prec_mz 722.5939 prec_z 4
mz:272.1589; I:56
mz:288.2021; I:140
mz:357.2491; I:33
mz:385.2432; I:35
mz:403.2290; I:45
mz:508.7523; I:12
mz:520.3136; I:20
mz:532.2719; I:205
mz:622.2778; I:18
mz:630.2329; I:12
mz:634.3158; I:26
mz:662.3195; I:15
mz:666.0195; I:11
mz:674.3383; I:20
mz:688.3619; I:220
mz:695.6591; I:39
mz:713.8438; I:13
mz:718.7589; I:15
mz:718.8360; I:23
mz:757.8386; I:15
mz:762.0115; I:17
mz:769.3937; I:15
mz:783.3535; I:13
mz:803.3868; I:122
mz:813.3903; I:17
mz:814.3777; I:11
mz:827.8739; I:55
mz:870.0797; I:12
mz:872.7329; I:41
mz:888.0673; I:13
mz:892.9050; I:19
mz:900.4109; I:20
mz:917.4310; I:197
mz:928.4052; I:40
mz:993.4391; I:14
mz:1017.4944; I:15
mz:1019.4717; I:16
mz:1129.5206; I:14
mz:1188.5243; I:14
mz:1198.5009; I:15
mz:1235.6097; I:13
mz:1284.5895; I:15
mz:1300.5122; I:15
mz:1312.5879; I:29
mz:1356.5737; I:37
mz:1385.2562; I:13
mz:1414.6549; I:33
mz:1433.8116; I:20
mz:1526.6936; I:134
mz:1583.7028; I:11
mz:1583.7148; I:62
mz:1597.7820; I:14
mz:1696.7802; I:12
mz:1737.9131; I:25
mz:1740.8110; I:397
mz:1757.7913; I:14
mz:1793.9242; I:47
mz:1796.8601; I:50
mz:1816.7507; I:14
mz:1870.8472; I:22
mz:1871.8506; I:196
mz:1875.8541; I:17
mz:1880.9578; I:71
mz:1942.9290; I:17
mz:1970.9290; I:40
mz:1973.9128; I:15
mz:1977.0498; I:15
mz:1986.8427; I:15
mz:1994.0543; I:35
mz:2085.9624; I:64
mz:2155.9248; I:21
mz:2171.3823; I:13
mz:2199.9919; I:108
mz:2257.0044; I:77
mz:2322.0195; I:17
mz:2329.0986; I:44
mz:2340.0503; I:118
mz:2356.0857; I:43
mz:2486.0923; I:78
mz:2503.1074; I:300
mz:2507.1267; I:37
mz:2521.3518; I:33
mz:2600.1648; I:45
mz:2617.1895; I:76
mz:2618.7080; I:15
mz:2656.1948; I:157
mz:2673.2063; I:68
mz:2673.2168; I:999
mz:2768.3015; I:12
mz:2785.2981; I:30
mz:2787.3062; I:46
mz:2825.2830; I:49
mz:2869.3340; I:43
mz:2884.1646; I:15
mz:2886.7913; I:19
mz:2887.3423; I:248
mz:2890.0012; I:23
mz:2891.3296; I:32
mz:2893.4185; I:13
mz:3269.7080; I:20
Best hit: TLGLYGKDQQEAALVDMVNDGVEDLR and a calcium ion in place of two protons (+37.947 Da), position not fixed by the fragments (prob. 0.90)
Taxon: Homo sapiens
Peaks accounted for:
b3 272.1589
y2 288.2021
a4 357.2491
b4 385.2432
y3 403.2290
y9^2+ 508.7523
y4 532.2719
y6 688.3619
y14-H2O^2+ 783.3535
y7 803.3868
y15^2+ 827.8739
y23^3+ 872.7329
y8-NH3 900.4109
y8 917.4310
y10-H2O 1129.5206
y11 1300.5122
y14 1583.7028
b16 1740.8110
b17 1871.8506
a18 1942.9290
b18 1970.9290
b20 2199.9919
b21 2257.0044
y21-H2O 2322.0195
y21 2340.0503
b22 2356.0857
y22-NH3 2486.0923
y22 2503.1074
b24 2600.1648
y24-NH3 2656.1948
y24 2673.2168
y25-H2O 2768.3015
precursor 2887.3423

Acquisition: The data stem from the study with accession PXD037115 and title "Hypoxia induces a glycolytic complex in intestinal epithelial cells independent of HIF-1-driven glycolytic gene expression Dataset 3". Species: Homo sapiens. Experimental condition: strain: Caco-2; material: cells. The peptides come from proteins digested with trypsin. Instrument used: Q Exactive. Fragments with a clear isotope pattern were recalculated as singly charged ions.